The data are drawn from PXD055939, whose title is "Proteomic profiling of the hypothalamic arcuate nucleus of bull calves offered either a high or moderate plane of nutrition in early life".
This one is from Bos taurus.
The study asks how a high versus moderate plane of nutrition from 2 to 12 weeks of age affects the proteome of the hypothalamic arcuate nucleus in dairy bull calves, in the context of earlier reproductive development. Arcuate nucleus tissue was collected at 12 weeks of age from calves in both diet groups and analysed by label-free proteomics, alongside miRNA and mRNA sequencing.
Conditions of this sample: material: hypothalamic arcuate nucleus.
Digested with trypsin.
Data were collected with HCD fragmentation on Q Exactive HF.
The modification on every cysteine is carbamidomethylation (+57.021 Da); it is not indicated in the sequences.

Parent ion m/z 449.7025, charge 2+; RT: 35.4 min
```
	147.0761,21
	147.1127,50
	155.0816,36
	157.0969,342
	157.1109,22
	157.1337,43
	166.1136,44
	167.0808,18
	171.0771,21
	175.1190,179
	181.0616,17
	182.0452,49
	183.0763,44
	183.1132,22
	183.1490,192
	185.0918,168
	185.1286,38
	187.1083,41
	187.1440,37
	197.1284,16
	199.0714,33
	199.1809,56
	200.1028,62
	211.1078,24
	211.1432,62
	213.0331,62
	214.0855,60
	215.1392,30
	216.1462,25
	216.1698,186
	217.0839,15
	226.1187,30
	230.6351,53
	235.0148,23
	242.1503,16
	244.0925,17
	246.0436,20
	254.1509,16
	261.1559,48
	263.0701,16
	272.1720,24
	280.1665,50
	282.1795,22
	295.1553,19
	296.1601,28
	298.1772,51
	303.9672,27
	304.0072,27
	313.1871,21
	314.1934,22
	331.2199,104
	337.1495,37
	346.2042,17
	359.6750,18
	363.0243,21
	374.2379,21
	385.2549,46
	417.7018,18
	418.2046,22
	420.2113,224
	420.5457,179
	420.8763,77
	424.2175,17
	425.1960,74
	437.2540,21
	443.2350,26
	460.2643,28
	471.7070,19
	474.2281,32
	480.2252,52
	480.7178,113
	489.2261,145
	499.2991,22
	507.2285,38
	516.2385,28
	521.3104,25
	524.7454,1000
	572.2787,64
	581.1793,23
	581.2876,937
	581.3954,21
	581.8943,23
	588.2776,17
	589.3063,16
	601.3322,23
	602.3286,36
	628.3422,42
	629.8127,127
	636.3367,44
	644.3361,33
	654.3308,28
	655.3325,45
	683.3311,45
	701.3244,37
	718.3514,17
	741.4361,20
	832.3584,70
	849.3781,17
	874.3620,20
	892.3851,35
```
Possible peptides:
* DM[+15.9949]DFLNK: 90%
Formula: C38H59N9O14S; Mass error: +0.3 ppm; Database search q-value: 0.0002; Source protein: Phosphatidylinositol 5-phosphate 4-kinase type-2 gamma (PIP4K2C, Q0P5F7)
Peak identities: 147.1127 -> y(1) | 199.0714 -> b(2)-CH4SO | 261.1559 -> y(2) | 263.0701 -> b(2) | 374.2379 -> y(3) | 417.7018 -> prec-CH4SO++ | 521.3104 -> y(4) | 636.3367 -> y(5)
Another precursor seems to contribute: SPLAQMEEERR, charge 3, m/z 449.22; its peaks: 175.1190 -> y(1) | 185.0918 -> b(2) | 298.1772 -> b(3) | 331.2199 -> y(2) | 460.2643 -> y(3) | 589.3063 -> y(4) | 718.3514 -> y(5)